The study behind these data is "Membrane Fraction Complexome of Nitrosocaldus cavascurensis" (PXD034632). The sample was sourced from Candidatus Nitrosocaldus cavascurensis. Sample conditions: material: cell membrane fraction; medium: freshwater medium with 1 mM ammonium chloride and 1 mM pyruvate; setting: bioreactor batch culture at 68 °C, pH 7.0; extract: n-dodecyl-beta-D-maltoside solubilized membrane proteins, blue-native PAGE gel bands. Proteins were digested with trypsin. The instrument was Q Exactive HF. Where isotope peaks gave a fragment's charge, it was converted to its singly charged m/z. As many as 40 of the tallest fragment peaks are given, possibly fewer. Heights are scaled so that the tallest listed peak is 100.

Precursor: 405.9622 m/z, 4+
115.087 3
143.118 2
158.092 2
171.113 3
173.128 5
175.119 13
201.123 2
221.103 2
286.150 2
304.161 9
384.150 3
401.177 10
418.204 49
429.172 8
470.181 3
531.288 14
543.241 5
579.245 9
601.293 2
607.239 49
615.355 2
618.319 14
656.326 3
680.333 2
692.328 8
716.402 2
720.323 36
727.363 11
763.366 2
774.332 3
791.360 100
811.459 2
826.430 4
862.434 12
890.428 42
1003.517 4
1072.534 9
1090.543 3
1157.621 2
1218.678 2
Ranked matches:
1. HM[+15.9949]ANHIAVLSLNER (confidence 0.98)
PTMs: oxidation on M2
Elemental formula: C68H113N23O21S
Precursor error: -0.3 ppm
Explained intensity: 94%
Protein match: YNCE-like beta-propeller domain-containing protein (NCAV_0415, A0A2K5APS5)
Termini: one end was not made by the enzyme
Peak assignments:
int AV-CO: 143.118
y1-NH3: 158.092
int AV: 171.113
int LS-CO: 173.128
y1: 175.119
int LS: 201.123
b2-CH4SO: 221.103
y2-H2O: 286.150
y2: 304.161
y3-NH3: 401.177
y3: 418.204
b4: 470.181
y4: 531.288
b5-CH4SO: 543.241
a5: 579.245
y5-NH3: 601.293
b5: 607.239
y5: 618.319
b6-CH4SO: 656.326
a6: 692.328
b6: 720.323
b7-CH4SO: 727.363
a7: 763.366
b7-NH3: 774.332
b7: 791.360
b8-CH4SO: 826.430
a8: 862.434
b8: 890.428
b9: 1003.517
b10-H2O: 1072.534
b10: 1090.543